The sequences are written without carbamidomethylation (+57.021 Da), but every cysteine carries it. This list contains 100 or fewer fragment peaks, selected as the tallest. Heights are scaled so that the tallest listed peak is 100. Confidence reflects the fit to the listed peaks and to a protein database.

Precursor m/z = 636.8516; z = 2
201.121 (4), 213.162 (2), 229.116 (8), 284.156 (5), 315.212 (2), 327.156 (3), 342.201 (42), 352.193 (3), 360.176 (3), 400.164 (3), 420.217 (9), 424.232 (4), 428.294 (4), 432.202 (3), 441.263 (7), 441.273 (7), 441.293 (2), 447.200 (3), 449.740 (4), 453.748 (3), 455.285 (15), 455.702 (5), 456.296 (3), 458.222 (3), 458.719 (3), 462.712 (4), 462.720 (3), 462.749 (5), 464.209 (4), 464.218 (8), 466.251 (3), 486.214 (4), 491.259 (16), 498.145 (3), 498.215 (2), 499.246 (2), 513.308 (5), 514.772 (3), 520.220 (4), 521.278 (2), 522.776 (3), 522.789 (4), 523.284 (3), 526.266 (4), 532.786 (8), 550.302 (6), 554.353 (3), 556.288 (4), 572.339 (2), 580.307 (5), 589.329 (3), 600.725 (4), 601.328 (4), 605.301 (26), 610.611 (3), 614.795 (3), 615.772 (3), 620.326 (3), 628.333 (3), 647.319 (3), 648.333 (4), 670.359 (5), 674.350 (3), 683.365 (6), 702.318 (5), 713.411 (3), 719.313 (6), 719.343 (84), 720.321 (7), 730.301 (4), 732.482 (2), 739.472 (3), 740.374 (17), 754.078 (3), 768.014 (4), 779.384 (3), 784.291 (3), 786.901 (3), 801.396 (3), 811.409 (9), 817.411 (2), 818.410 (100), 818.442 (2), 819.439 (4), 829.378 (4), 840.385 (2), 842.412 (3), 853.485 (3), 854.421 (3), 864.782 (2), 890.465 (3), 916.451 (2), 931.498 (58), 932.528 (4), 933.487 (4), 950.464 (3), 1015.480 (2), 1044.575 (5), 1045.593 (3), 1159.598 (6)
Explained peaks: 201.12 [a2] | 229.12 [b2] | 342.20 [b3] | 360.18 [y7++] | 420.22 [y4] | 441.27 [internal-DILV] | 455.29 [b4] | 466.25 [y9++] | 491.26 [y5] | 522.79 [y10++] | 554.35 [b5] | 580.31 [y11++] | 605.30 [y6] | 628.33 [prec-NH3++] | 702.32 [y7-NH3] | 719.34 [y7] | 801.40 [y8-NH3] | 818.41 [y8] | 853.49 [b8] | 931.50 [y9] | 1044.58 [y10] | 1159.60 [y11]
ID: IDILVNNAGTSR
Certainty: 99%
Elemental formula: C53H93N17O19
Theoretical neutral mass: 1271.6834 Da
Cleavages seen: 8 of 11
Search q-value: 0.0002
Residues the ladder does not order: G9-R12

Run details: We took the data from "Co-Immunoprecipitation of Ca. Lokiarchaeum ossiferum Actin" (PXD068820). The biological material was derived from Candidatus Lokiarchaeum ossiferum. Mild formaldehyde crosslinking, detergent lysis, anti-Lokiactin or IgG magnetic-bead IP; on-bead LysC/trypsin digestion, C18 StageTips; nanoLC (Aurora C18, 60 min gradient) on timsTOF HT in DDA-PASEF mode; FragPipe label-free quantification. Experimental condition: material: formaldehyde-crosslinked cell lysate; treatment: anti-Lokiactin antibody pull-down; extract: immunoprecipitation, on-bead digest. Digestion: trypsin. Instrument used: timsTOF HT.